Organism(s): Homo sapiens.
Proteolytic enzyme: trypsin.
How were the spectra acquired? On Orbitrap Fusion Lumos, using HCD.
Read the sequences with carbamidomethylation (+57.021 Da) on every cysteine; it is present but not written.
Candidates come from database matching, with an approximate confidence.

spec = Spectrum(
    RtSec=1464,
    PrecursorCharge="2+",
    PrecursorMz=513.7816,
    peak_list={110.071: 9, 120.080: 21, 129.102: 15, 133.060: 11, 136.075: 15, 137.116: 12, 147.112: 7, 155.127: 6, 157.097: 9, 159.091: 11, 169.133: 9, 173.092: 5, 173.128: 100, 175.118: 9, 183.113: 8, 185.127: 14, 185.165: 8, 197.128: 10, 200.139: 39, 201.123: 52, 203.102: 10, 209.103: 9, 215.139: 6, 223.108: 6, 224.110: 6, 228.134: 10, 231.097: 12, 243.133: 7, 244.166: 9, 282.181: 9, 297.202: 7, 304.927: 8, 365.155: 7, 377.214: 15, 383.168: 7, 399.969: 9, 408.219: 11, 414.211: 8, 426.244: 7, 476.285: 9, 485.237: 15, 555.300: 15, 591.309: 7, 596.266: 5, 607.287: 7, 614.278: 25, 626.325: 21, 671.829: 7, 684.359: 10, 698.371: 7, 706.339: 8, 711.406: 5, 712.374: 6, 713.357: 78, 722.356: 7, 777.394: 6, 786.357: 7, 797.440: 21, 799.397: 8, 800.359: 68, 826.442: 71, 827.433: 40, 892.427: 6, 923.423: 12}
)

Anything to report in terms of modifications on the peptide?
Yes. To be listed: a heavy SILAC label on K10.

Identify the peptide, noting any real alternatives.
SLLSAEEAAK(+8), probability 99%

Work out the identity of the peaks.
y1-18 137.116, y1 155.127, a2 173.128, b2-18 183.113, b2 201.123, y3 297.202, y4 426.244, y6 626.325, y7 713.357, y8 826.442